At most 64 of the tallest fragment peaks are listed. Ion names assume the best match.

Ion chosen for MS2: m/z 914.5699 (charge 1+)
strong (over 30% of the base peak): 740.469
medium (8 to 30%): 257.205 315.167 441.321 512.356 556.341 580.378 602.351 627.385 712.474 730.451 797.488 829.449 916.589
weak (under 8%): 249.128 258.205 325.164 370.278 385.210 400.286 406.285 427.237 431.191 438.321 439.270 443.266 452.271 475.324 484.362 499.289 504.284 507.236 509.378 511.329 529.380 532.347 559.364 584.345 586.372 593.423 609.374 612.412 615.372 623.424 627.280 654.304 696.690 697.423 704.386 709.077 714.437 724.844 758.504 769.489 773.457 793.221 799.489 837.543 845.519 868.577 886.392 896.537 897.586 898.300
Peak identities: 602.351 y6, 730.451 y7, 441.321 b4, 512.356 b5, 627.385 b6, 740.469 b7, 797.488 b8, 385.210 y4-H2O, 584.345 y6-H2O, 609.374 b6-H2O, 484.362 a5, 712.474 a7, 769.489 a8, 315.167 int KAD, 370.278 int LKK, 443.266 int KKAD
Candidate sequences:
1. ALKKADIGV (confident)
Molecular formula: C41H75N11O12
Monoisotopic mass: 913.5597 Da
Error: +3.2 ppm
Intensity explained: 55%
Cleavages seen: 7 of 8
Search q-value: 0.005
Order not shown by the fragments: A1-L2

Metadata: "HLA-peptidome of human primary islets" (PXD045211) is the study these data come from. The sample is from Homo sapiens. Conditions of this sample: material: pancreatic islets; clinical group: non-diabetic donor; treatment: none (untreated); extract: HLA class I-bound peptides (W6/32 immunoprecipitation). Which protease was used? None; the peptides were measured undigested. Instrument of acquisition: timsTOF SCP.